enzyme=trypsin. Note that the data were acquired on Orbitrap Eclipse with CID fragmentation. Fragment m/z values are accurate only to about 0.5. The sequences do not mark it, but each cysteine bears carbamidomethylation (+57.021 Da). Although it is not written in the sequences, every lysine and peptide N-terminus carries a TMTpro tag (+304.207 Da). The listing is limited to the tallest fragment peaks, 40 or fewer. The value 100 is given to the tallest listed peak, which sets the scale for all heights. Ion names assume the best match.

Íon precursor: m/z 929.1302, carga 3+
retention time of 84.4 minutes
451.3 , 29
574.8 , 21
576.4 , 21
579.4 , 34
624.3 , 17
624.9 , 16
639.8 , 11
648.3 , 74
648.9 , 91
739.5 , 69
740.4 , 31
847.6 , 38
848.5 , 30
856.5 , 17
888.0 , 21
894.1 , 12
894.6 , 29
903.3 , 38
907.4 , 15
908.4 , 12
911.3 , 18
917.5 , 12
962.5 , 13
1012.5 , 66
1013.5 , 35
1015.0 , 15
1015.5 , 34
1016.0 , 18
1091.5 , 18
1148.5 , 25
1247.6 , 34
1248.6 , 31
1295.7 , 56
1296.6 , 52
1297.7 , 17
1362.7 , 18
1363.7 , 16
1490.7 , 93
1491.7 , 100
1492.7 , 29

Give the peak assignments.
y1 at 451.3; b9^2 at 574.8; b3 at 576.4; y2 at 579.4; b10^2 at 624.3; y7^2 at 648.3; y3 at 739.5; y3 13C at 740.4; b6 at 847.6; b7 at 962.5; y5 at 1012.5; y5 13C at 1013.5; b16-H2O^2 at 1015.0; b8 at 1091.5; b9 at 1148.5; b10 at 1247.6; b10 13C at 1248.6; y7 at 1295.7; y7 13C at 1296.6; b11 at 1362.7; b11 13C at 1363.7; b12 at 1490.7; b12 13C at 1491.7

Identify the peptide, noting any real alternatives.
DGVTGLDEGVDQPWSWCQK
Confidence: 99%